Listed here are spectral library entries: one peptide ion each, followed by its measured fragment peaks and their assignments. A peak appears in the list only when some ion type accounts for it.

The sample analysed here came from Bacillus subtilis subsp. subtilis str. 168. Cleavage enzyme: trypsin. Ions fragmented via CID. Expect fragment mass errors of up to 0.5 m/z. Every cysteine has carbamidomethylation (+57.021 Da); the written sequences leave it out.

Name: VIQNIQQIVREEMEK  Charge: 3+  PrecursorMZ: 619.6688
185.14 2 a2
213.08 3 b2
543.11 9 y13-H2O+++
549.11 11 y13+++
581.37 4 y9++
645.53 15 y10++
701.90 4 y11++
759.10 29 y12++
823.15 100 y13++
879.67 3 y14++
Reliability: near certain, 99%

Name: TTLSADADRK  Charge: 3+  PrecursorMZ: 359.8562
152.08 4 y2++
174.98 7 a2
203.05 12 b2
245.12 11 y4++
298.23 3 b3-H2O
303.02 3 y2
381.77 12 y7++
438.24 100 y8++
488.80 13 y9++
571.28 3 b6-H2O
Reliability: near certain, 99%

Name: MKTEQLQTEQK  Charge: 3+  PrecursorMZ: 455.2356
260.16 24 b2
366.21 61 b6++
430.41 40 b7++
437.88 86 y7++
505.28 100 y4
553.00 33 y9++
615.40 24 y5-H2O
616.77 99 y10++
633.39 60 y5
Reliability: near certain, 98%